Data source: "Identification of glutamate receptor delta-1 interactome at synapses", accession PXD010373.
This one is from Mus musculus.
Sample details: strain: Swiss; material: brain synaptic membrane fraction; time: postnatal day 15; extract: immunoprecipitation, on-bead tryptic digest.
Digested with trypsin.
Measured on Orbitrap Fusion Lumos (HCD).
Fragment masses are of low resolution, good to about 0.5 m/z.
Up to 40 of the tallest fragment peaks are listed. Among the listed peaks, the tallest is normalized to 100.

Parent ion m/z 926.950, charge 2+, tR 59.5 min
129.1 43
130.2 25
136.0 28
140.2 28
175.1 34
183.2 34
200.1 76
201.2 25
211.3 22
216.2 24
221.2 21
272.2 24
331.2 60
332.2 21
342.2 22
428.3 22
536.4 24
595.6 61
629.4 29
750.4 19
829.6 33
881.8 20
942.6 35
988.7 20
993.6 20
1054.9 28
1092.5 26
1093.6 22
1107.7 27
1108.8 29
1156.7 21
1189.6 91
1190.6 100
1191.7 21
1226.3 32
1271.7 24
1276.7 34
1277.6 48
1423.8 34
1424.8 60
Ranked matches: {"AQMVFSPPLSGSDTYPR": 0.99}
Modifications: none
Elemental formula: C82H125N21O26S
Calculated monoisotopic mass: 1851.8825 Da
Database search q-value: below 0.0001
Source protein: Serine/threonine-protein kinase PAK 5 (Pak5, Q8C015)
Location: 336-352
Precursor neutral mass: 1851.885 Da
Order not shown by the fragments: A1-Q2, P8-D13, T14-Y15
Assigned peaks:
175.1	y1
272.2	y2
536.4	y4
1092.5	y10
1189.6	y11
595.6	y11²⁺
1276.7	y12
1423.8	y13
200.1	b2
331.2	b3
183.2	b2-NH3
136.0	imm(Y)
1093.6	y10 13C